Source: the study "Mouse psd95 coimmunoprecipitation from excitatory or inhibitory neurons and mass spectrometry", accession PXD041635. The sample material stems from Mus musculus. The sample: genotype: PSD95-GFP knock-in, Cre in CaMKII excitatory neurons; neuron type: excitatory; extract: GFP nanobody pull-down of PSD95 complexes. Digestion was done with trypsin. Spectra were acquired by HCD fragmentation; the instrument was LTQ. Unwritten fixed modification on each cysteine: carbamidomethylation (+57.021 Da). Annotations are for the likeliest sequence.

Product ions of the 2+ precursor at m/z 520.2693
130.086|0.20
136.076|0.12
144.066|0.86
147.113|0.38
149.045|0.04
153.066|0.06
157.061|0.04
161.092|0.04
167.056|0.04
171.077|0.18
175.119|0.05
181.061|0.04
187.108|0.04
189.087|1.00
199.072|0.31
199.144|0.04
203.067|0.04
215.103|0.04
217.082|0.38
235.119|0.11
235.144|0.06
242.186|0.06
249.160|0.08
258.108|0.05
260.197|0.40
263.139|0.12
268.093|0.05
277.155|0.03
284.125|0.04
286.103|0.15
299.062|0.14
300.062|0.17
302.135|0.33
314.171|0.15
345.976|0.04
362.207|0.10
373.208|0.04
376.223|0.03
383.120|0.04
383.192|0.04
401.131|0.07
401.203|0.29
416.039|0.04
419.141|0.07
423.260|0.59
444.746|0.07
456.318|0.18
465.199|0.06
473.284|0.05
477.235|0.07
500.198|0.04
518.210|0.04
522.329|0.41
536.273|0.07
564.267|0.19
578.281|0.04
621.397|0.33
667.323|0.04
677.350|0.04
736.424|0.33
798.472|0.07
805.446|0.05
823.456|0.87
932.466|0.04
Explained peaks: 130.086 (y1-NH3), 136.076 (immonium Y), 147.113 (y1), 187.108 (DV-CO internal), 189.087 (a2), 199.072 (b2-H2O), 199.144 (VV internal), 203.067 (SD internal), 215.103 (DV internal), 217.082 (b2), 235.144 (VY-CO internal), 242.186 (y2-H2O), 249.160 (YL-CO internal), 260.197 (y2), 263.139 (VY internal), 277.155 (YL internal), 284.125 (SDV-H2O internal), 286.103 (b3-H2O), 302.135 (SDV internal), 314.171 (DVV internal), 362.207 (VVY internal), 376.223 (VYL internal), 401.131 (b4-H2O), 401.203 (SDVV internal), 419.141 (b4), 423.260 (y3), 477.235 (DVVY internal), 500.198 (b5-H2O), 518.210 (b5), 522.329 (y4), 621.397 (y5), 736.424 (y6), 805.446 (y7-H2O), 823.456 (y7)
Likeliest peptide: N(deam)TSDVVYLK 0.99
Modifications: deamidation on N1; Monoisotopic mass: 1038.5233 Da; Matched intensity: 71%; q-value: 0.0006; From protein: Disks large homolog 2 (Dlg2, Q91XM9); Organism: Mus musculus; Observed mass: 1038.524 Da